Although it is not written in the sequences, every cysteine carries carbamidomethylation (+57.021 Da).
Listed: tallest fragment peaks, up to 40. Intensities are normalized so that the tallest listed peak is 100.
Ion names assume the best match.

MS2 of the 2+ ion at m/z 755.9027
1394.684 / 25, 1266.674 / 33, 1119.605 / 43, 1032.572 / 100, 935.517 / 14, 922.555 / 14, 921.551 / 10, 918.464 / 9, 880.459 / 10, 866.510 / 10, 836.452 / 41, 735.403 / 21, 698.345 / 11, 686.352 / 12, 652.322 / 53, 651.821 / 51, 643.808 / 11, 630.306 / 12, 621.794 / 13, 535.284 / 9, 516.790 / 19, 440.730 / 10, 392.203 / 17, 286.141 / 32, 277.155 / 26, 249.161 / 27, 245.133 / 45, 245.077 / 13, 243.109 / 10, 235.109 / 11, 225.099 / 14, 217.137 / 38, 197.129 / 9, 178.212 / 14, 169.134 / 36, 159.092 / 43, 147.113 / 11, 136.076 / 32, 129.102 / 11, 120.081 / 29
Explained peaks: y(5) 535.284, y(7) +SL 735.403, y(8) +T 836.452, y(9) +V 935.517, y(10) +P 1032.572, y(10)(2+) 516.790, y(11) +S 1119.605, y(12) +F 1266.674, b(2) +LM 245.133, b(3) +F 392.203, a(2) 217.137, PV-CO internal 169.134, PV internal 197.129, FS internal 235.109, imm F 120.081
Proposed sequence: LMFSPVTSLTTASR
Certainty: very high, 99%
Modifications: none
Calculated monoisotopic mass: 1509.7861 Da
Mass error: +3.1 ppm
Share of listed intensity explained: 49%
Source protein: Histone-lysine N-methyltransferase SETD5 (SETD5, Q9C0A6)
Protein's organism: Homo sapiens
Observed mass: 1509.791 Da
Termini: one end was not made by the enzyme

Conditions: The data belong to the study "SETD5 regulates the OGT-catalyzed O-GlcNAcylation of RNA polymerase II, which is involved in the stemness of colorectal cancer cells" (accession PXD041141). The specimen is from Homo sapiens. The study asks how SETD5 drives stemness of colorectal cancer cells and whether it mediates OGT-catalyzed O-GlcNAcylation of RNA polymerase II. For mass spectrometry, Flag-tagged SETD5 was expressed in HEK293T cells together with OGT under OGA inhibitor (Thiamet-G) treatment, immunoprecipitated, and gel-digested to map its O-GlcNAcylation sites. Recorded for this sample: strain: HEK293T; material: cells, anti-FLAG immunoprecipitate (SETD5 gel band); genotype: Flag-SETD5 and OGT overexpression; treatment: Thiamet-G (OGA inhibitor); extract: anti-FLAG immunoprecipitation, in-gel tryptic digest. Proteolysis was carried out with trypsin. Mass spectrometer: Orbitrap Fusion Lumos. Fragmentation method: HCD.